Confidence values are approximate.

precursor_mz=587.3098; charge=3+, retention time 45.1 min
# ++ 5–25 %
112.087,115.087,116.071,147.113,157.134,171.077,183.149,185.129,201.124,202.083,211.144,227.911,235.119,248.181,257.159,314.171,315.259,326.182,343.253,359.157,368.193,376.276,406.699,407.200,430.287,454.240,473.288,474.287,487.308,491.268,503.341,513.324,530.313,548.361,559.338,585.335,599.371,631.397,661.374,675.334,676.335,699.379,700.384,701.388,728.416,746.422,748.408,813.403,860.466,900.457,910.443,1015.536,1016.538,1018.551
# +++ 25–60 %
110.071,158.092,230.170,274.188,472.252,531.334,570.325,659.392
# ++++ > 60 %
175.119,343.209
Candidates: {"(+229.16)-LSTQSNSNNIEPAR": "near certain"}
Modified residues: a TMT 6/10/11-plex tag on the N-terminus
Formula: C69[13C]4H123N22[15N]O27
Calculated monoisotopic mass: 1758.9063 Da
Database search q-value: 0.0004
Protein's organism: Homo sapiens
Stretches of unproven order: S7-N8, P12-A13
Assigned peaks:
mz,ion
175.119,y1
343.209,y3
472.252,y4
585.335,y5
699.379,y6
900.457,y8
343.253,b1
430.287,b2
531.334,b3
659.392,b4
746.422,b5
860.466,b6
158.092,y1-17
326.182,y3-17
454.240,y4-18
513.324,b3-18
728.416,b5-18
315.259,a1
503.341,a3
631.397,a4
202.083,internal SN
112.087,imm R-17
230.170,cleaved tag

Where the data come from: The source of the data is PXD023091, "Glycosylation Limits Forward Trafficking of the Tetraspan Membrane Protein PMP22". Sample source (organism): Homo sapiens. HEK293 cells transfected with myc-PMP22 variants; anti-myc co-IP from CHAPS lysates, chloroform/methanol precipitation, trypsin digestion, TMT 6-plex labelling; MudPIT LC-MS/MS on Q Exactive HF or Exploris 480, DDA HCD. Recorded for this sample: strain: HEK293; material: cell lysate; treatment: anti-myc co-immunoprecipitation (PMP22 bait); extract: anti-myc immunoprecipitate; method: TMT 6-plex, MudPIT LC-MS/MS. The proteins were cleaved with trypsin. Fragmentation was carried out by HCD.